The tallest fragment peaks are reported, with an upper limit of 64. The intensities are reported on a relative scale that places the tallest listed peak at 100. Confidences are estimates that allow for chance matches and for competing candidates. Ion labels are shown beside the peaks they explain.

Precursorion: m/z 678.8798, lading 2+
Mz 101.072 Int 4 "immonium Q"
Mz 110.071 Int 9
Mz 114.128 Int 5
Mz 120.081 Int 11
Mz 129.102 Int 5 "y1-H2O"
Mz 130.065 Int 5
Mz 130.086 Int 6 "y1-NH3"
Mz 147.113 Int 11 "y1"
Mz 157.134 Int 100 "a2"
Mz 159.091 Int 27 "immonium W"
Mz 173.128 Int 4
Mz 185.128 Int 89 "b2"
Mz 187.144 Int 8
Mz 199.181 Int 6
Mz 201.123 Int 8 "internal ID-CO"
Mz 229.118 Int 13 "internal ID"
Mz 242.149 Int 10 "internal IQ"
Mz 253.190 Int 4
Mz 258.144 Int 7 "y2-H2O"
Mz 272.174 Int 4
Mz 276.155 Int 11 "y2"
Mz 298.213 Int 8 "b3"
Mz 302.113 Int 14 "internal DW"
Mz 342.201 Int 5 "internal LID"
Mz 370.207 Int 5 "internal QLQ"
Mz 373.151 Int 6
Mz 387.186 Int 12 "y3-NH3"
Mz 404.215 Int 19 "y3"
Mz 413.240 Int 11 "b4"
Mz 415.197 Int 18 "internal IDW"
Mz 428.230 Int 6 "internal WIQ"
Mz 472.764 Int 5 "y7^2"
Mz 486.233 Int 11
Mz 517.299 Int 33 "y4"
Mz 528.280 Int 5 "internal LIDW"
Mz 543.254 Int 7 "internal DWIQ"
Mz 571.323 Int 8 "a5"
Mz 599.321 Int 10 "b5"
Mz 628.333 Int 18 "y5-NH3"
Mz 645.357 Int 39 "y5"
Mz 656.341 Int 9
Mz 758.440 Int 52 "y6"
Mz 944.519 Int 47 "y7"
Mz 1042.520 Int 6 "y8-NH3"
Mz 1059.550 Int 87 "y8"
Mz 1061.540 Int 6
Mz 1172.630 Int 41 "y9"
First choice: ALIDWIQLQEK
Estimated confidence: 99%
PTMs: none
Chemical formula: C63H101N15O18
Error: +0.1 ppm
Bonds covered: 9 of 10
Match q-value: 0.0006
Protein match: S phase cyclin A-associated protein in the ER (Scaper, F8VQ70)
Residues: 145-155
Neutral mass: 1355.745 Da

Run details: Origin (species): Mus musculus. Sample details: material: brain. The protein sample was treated with trypsin for digestion. Mass spectrometer: Q Exactive.